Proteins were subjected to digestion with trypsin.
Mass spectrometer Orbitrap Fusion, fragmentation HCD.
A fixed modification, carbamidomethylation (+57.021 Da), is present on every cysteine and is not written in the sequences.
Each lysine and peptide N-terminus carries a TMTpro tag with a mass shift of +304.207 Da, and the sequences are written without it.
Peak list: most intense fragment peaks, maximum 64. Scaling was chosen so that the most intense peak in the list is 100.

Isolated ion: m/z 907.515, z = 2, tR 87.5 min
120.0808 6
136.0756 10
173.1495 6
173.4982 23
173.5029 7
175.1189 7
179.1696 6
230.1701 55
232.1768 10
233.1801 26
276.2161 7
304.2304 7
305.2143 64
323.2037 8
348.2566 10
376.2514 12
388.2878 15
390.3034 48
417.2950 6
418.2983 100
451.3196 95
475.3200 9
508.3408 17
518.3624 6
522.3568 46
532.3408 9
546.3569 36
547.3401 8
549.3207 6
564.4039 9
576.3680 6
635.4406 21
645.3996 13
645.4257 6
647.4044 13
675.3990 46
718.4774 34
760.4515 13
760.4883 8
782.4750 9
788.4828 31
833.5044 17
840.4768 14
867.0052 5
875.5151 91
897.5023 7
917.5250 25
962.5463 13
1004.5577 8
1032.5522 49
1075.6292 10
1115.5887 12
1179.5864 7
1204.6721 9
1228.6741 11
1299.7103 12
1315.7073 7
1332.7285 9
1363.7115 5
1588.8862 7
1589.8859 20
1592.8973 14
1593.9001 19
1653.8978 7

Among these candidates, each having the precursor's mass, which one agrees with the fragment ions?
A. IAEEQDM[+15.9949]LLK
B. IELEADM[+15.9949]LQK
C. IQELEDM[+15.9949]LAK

The answer is C. Match counts for b and y ions: 4 for A, 4 for B and 13 for C.

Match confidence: 99%
Identified fragments: b1 = 418.2983, y1 = 451.3196, precursor-CH4SO(2+) = 875.5151, intact tag = 305.2143, b6 = 1032.5522, a1 = 390.3034, y2 = 522.3568, b3 = 675.3990, b2 = 546.3569, y4-CH4SO = 718.4774, b4 = 788.4828, b5 = 917.5250, y3 = 635.4406, y5-CH4SO = 833.5044, y6-CH4SO = 962.5463, a3 = 647.4044, b7-CH4SO = 1115.5887, b9-CH4SO = 1299.7103, b8-CH4SO = 1228.6741, y7-CH4SO = 1075.6292, y9-CH4SO = 1332.7285, y4 = 782.4750, y8-CH4SO = 1204.6721, a6 = 1004.5577, a4 = 760.4883, y5 = 897.5023, b7 = 1179.5864, a2 = 518.3624, b9 = 1363.7115